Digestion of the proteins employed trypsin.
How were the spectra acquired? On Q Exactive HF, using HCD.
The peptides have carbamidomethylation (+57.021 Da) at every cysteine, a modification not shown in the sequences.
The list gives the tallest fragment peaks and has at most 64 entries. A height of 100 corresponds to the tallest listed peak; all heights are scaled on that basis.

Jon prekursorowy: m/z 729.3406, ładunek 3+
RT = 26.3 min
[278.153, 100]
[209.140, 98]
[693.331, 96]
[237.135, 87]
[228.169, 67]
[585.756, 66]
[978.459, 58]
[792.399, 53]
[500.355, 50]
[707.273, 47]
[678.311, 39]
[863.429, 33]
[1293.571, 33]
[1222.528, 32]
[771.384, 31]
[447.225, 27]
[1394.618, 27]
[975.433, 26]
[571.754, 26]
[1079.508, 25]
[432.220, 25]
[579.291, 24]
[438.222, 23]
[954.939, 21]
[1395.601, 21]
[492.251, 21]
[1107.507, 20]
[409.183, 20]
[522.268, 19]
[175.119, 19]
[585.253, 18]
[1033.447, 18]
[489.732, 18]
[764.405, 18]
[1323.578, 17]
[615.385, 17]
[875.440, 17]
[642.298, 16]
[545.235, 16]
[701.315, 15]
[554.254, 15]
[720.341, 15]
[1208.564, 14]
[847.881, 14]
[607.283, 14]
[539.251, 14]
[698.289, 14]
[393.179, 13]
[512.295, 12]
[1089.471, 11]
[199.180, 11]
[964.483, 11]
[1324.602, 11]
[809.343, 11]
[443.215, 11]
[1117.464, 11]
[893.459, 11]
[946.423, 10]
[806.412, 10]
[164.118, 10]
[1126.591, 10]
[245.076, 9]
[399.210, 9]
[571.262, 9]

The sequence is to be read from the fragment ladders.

The precursor at m/z 729.3406, charge 3+, has a neutral mass of 2185.000 Da.

y series (read from the C-terminus; start 19.018, water plus a proton):
y2 278.153: +259.135 = possibly K + M (order not shown)
y3 393.179: +115.026 = D
y4 492.251: +99.072 = V
y5 607.283: +115.032 = D
y6 678.311: +71.028 = A
y7 806.412: +128.101 = K
y8 863.429: +57.017 = G
y9 978.459: +115.030 = perhaps D
y10 1107.507: +129.048 = E
y11 1222.528: +115.021 = D
y12 1293.571: +71.043 = A
y13 1394.618: +101.047 = T
Subtract the last y ion from the whole peptide (MH+): 791.39 = unidentified residues

Series: b; read from: N-terminus; start: a proton (1.007):
b2 237.135: +236.128 = possibly H + V (order not shown)
b4 409.183: +172.048 = possibly D + G (order not shown)
b5 522.268: +113.085 = L/I
b6 579.291: +57.023 = G
b7 693.331: +114.040 = N
b8 792.399: +99.068 = V
b9 893.459: +101.060 = T
b10 964.483: +71.024 = A
b11 1079.508: +115.025 = D
b12 1208.564: +129.056 = E
b13 1323.578: +115.014 = perhaps D

Reading, N- to C-terminus: <gap 236.128><gap 172.048>LGNVTADE<gap 115.014>GKADVD<gap 259.135> (unresolved stretches are given as masses). Mass does not tell L from I, so L stands for either.

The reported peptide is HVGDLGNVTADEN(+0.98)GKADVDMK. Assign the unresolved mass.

236.128 Da is HV, whose residues add up to 236.127.
172.048 Da is GD, whose residues add up to 172.048.
115.014 Da is N(+0.98), whose residues add up to 115.027.
259.135 Da is MK, whose residues add up to 259.135.
The peptide's calculated mass is 2184.996 Da.

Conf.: confident
Peaks accounted for: 278.153: y2+, 393.179: y3+, 492.251: y4+, 607.283: y5+, 678.311: y6+, 806.412: y7+, 863.429: y8+, 432.220: y8++, 978.459: y9+, 489.732: y9++, 1107.507: y10+, 554.254: y10++, 1222.528: y11+, 1293.571: y12+, 1394.618: y13+, 975.433: y19++, 237.135: b2+, 409.183: b4+, 522.268: b5+, 579.291: b6+, 693.331: b7+, 792.399: b8+, 893.459: b9+, 447.225: b9++, 964.483: b10+, 1079.508: b11+, 1208.564: b12+, 1323.578: b13+, 847.881: b17++, 954.939: b19++, 1089.471: y10-H2O+, 875.440: b9-H2O+, 438.222: b9-H2O++, 946.423: b19-NH3++, 209.140: a2+, 764.405: a8+, 245.076: internal DE